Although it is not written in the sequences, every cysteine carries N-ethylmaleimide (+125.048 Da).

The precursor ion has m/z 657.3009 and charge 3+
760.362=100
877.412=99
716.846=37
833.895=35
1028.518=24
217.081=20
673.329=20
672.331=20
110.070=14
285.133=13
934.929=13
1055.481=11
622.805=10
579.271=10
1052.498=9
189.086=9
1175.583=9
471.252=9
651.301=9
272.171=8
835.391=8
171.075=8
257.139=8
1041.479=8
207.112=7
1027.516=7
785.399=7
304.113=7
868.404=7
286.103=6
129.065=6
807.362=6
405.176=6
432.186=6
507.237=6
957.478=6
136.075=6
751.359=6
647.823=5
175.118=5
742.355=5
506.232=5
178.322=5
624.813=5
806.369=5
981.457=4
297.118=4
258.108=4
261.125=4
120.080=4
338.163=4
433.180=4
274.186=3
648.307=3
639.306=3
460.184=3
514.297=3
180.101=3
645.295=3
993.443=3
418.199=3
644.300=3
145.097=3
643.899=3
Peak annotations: 175.12 is y1 | 785.40 is y7 | 471.25 is y8++ | 622.81 is y11++ | 673.33 is y12++ | 716.85 is y13++ | 760.36 is y14++ | 833.90 is y15++ | 877.41 is y16++ | 934.93 is y17++ | 217.08 is b2 | 304.11 is b3 | 751.36 is y14-H2O++ | 868.40 is y16-H2O++ | 286.10 is b3-H2O | 189.09 is a2 | 651.30 is prec-H2O+++ | 120.08 is immonium F
Potential peptides: {"TDSFSSTTSDRPPPTMSR": "near certain"}
PTMs: none
Chemical formula: C80H128N24O32S
Monoisotopic mass: 1968.8847 Da
Precursor error: -2.0 ppm
Matched intensity: 58%
Bond coverage: 10 of 17
Organism: Rhodotorula toruloides

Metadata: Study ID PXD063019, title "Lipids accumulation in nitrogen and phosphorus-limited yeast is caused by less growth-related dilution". The study's record names Yarrowia lipolytica and Rhodotorula toruloides. Recorded for this sample: strain: IFO0880; material: cells; method: label-free data-dependent acquisition, Orbitrap Fusion Lumos. Protease: trypsin. Fragmentation was carried out by HCD.